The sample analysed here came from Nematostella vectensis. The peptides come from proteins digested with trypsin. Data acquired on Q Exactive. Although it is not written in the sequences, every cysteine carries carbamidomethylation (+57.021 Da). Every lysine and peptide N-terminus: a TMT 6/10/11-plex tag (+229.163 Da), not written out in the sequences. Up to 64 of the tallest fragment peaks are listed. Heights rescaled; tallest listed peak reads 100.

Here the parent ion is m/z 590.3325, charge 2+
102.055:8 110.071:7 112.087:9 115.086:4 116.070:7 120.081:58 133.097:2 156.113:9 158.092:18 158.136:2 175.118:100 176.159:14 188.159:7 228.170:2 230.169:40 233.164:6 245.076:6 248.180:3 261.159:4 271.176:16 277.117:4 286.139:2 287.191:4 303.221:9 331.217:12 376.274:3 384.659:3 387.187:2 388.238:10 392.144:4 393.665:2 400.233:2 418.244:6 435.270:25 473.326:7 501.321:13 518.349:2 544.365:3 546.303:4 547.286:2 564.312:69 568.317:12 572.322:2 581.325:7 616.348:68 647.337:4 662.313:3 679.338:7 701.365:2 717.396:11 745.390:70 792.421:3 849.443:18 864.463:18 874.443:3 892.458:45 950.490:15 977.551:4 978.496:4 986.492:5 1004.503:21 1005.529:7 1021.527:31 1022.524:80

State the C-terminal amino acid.
Residue: arginine (R).

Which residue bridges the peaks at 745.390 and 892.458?
The spacing comes out at 147.068. That corresponds to phenylalanine (F), residue mass 147.068.

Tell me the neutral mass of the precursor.
1178.650 Da, which is the difference m/z − 1.00728 multiplied by 2.

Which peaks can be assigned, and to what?
175.118 = y1, 435.270 = y3, 564.312 = y4, 679.338 = y5, 792.421 = y6, 849.443 = y7, 331.217 = b1, 388.238 = b2, 501.321 = b3, 616.348 = b4, 745.390 = b5, 892.458 = b6, 158.092 = y1-NH3, 271.176 = y2-NH3, 418.244 = y3-NH3, 546.303 = y4-H2O, 547.286 = y4-NH3, 662.313 = y5-NH3, 874.443 = b6-H2O, 303.221 = a1, 473.326 = a3, 717.396 = a5, 864.463 = a6, 581.325 = parent-H2O++, 233.164 = int FL-CO, 245.076 = int DE, 261.159 = int FL, 277.117 = int EF, 286.139 = int GID, 392.144 = int DEF, 102.055 = E immonium, 112.087 = R-NH3 immonium, 120.081 = F immonium, 230.169 = tag ion

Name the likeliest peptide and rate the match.
TGIDEFLR
Match probability: 99%

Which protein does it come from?
protein disulfide-isomerase (NEMVEDRAFT_v1g117546, A7SGL1), residues 367 to 374.

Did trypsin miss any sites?
The peptide contains none.